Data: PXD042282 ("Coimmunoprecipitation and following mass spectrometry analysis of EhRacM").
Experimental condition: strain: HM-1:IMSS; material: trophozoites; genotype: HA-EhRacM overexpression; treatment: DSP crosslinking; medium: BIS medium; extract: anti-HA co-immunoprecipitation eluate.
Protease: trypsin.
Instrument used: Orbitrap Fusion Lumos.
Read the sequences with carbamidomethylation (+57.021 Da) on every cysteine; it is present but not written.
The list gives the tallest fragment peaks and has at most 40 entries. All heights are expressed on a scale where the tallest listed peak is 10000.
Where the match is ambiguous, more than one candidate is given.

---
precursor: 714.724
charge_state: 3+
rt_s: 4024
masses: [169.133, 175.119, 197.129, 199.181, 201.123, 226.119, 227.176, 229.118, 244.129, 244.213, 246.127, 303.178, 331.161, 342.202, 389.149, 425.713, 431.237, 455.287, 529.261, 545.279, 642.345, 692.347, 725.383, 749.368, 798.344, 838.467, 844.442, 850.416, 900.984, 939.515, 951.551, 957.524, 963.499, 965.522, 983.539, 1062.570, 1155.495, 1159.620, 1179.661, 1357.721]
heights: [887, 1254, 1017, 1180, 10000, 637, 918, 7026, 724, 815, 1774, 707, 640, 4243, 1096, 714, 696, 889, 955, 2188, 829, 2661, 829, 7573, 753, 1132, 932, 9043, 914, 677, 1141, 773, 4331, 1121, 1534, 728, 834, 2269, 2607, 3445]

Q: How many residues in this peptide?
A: Its length is 19 residues.

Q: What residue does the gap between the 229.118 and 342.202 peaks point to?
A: Subtraction gives 113.084, which matches the residue mass of leucine or isoleucine (L/I) (113.084).

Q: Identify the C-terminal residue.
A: R (arginine).

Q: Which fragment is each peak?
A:
169.13,int PV-CO
175.12,y1
197.13,int PV
199.18,int IL-CO
201.12,a2
227.18,int IL
229.12,b2
244.13,int DK
303.18,y2
331.16,int SDK
342.20,b3
425.71,y7^2
431.24,y3
455.29,b4
545.28,y4
692.35,y5
749.37,y6
844.44,y15^2
850.42,y7
900.98,y16^2
957.52,y17^2
963.50,y8
965.52,b9-H2O
983.54,b9
1062.57,y9
1159.62,y10
1179.66,b11
1357.72,y12

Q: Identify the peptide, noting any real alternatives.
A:
1) DILLSDKPTPVITGFNQQR, 0.99